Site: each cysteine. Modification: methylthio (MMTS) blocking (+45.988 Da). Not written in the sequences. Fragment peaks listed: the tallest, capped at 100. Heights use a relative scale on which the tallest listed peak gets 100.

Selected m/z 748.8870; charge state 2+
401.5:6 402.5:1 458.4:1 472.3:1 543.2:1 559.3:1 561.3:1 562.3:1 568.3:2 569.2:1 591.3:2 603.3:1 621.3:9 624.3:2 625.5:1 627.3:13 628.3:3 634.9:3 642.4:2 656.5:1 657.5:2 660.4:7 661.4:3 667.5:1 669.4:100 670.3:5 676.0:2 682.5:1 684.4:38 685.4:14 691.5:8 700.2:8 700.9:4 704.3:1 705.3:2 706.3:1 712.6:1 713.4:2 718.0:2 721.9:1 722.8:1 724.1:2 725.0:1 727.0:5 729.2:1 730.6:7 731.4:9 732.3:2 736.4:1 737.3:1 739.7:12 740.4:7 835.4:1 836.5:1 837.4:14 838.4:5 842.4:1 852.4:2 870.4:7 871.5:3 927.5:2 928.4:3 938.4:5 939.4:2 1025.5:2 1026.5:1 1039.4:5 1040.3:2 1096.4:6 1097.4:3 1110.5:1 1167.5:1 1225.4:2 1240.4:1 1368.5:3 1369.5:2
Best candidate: KGGSGATTPIPEERP [0.99]
Calculated mass: 1495.7631 Da | Explained intensity: 35% | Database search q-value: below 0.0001 | Measured neutral mass: 1495.759 Da | Stretches of unproven order: G2-A6, P9-I10, P11-E12, E13-P15
Peaks accounted for:
  627.3 y5
  628.3 y5 isotope
  642.4 b8-H2O
  660.4 b8
  661.4 b8 isotope
  684.4 y14++
  739.7 p-H2O++
  837.4 y7
  838.4 y7 isotope
  870.4 b10
  871.5 b10 isotope
  938.4 y8
  939.4 y8 isotope
  1039.4 y9
  1040.3 y9 isotope
  1096.4 b12
  1097.4 b12 isotope
  1368.5 y14
  1369.5 y14 isotope

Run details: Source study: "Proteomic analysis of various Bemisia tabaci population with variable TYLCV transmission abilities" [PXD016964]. Sample source (organism): Bemisia tabaci. Conditions of this sample: material: whole adult insects; medium: cotton seedlings. For digestion, trypsin was used. The instrument was LTQ Orbitrap Velos. Expect fragment mass errors of up to 0.5 m/z.